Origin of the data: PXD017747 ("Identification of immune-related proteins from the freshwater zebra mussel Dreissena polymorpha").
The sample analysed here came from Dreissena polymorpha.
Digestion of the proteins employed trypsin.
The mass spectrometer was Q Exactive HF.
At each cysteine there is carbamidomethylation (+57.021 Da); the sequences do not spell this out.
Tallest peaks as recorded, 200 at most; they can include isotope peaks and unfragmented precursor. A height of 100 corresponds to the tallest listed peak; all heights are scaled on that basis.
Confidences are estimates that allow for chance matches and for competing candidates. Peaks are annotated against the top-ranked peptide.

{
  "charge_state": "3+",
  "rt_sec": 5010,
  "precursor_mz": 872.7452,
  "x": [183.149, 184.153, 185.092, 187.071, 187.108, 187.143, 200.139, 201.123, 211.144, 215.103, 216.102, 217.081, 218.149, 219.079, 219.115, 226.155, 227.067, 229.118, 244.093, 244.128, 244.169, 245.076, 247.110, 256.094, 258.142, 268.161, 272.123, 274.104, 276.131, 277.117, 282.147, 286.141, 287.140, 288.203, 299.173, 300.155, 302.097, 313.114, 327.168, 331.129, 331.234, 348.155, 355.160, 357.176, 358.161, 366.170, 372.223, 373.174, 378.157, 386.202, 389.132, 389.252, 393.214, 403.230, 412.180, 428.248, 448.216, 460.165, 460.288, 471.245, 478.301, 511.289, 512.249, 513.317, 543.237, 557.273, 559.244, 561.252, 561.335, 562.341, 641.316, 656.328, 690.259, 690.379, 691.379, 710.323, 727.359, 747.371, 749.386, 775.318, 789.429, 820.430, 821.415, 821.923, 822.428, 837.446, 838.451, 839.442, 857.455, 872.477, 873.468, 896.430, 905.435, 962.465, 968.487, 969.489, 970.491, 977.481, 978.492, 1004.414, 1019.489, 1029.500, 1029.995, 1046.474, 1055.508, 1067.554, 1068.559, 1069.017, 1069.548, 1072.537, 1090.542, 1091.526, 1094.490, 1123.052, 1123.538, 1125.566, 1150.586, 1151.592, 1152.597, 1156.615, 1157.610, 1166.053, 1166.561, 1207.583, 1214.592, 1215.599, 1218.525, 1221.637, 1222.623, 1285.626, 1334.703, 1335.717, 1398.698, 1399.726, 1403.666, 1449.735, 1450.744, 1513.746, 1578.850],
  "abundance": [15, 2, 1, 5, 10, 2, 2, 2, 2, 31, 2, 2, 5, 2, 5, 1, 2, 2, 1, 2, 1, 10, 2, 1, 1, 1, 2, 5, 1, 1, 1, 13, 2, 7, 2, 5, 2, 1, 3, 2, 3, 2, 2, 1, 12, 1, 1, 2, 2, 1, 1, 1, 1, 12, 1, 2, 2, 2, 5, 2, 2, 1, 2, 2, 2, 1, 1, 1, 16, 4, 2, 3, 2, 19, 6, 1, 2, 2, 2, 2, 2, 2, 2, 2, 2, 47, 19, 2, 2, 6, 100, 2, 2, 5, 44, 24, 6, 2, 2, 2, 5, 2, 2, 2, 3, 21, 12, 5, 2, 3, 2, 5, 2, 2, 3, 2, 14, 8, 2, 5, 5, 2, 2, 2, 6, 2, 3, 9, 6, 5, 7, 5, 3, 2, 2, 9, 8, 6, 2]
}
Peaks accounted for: 288.203 is y2 | 389.252 is y3 | 460.288 is y4 | 561.335 is y5 | 690.379 is y6 | 837.446 is y7 | 968.487 is y8 | 1067.554 is y9 | 1214.592 is y10 | 1285.626 is y11 | 1398.698 is y12 | 1513.746 is y13 | 821.415 is y14²⁺ | 1029.500 is y18²⁺ | 1166.053 is y21²⁺ | 215.103 is b2 | 286.141 is b3 | 373.174 is b4 | 1218.525 is b12 | 372.223 is y3-NH3 | 1150.586 is y10-CH4SO | 1221.637 is y11-CH4SO | 1449.735 is y13-CH4SO | 355.160 is b4-H2O | 412.180 is b5-H2O | 543.237 is b11-H2O²⁺ | 187.108 is a2 | 258.142 is a3 | 187.071 is internal-DA | 200.139 is internal-AK | 201.123 is internal-DL-CO | 217.081 is internal-ED-CO | 219.079 is internal-AM(ox) | 219.115 is internal-M(ox)V-CO | 227.067 is internal-ED-H2O | 229.118 is internal-DL | 244.128 is internal-KD | 245.076 is internal-ED | 247.110 is internal-M(ox)V | 256.094 is internal-DAS-H2O | 274.104 is internal-DAS | 277.117 is internal-FE | 300.155 is internal-DLA | 302.097 is internal-GED | 389.132 is internal-SGED | 428.248 is internal-AKDL | 562.341 is y5+i | 691.379 is y6+i | 821.923 is y14²⁺+i | 822.428 is y14²⁺+2i | 838.451 is y7+i | 969.489 is y8+i | 970.491 is y8+2i | 1029.995 is y18²⁺+i | 1068.559 is y9+i | 1151.592 is y10-CH4SO+i | 1152.597 is y10-CH4SO+2i | 1166.561 is y21²⁺+i | 1215.599 is y10+i | 1450.744 is y13-CH4SO+i
Best candidate: VDASGEDETAKDLAM(ox)VMFETATLR - almost certain
Modified residues: oxidation on M15
Calculated mass: 2615.2095 Da
Matched intensity: 58%
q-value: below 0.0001
Source protein: Histidine kinase/HSP90-like ATPase domain-containing protein (DPMN_005153, A0A9D4MS56)
Species: Dreissena polymorpha
Measured neutral mass: 2615.214 Da